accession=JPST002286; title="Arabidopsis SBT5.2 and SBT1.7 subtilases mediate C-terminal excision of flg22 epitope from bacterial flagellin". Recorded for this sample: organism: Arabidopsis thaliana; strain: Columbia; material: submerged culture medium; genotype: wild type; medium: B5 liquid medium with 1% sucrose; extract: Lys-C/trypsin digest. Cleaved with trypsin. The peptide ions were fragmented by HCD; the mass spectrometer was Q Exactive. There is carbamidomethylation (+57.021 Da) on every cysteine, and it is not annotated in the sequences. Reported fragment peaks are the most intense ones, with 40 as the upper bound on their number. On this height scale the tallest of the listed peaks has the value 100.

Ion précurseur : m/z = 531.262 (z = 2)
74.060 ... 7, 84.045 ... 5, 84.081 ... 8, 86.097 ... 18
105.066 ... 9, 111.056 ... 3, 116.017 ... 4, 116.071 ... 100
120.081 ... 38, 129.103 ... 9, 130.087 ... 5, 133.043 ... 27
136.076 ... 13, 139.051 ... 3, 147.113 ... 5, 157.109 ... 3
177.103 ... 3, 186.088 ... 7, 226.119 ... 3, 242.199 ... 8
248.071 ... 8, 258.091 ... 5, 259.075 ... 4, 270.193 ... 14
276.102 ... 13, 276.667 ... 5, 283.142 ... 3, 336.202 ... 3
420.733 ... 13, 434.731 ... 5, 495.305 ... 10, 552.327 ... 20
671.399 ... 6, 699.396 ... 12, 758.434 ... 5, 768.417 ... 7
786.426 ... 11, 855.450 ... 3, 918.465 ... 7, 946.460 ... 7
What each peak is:
116.071: y1
276.102: y2
270.193: b2
495.305: b4
552.327: b5
276.667: b5 2+
699.396: b6
786.426: b7
946.460: b8
258.091: y2-H2O
768.417: b7-H2O
242.199: a2
671.399: a6
758.434: a7
918.465: a8
186.088: internal-QG
226.119: internal-PQ
248.071: internal-SC
283.142: internal-PQG
84.045: immonium Q-NH3
86.097: immonium L/I
120.081: immonium F
133.043: immonium C(cam)
Assignment: RIPQGFSCP, 99%
Chemical formula: C46H72N14O13S
Monoisotopic mass: 1060.5124 Da
Share of listed intensity explained: 77%
Bonds covered: 6 of 8
Precursor neutral mass: 1060.509 Da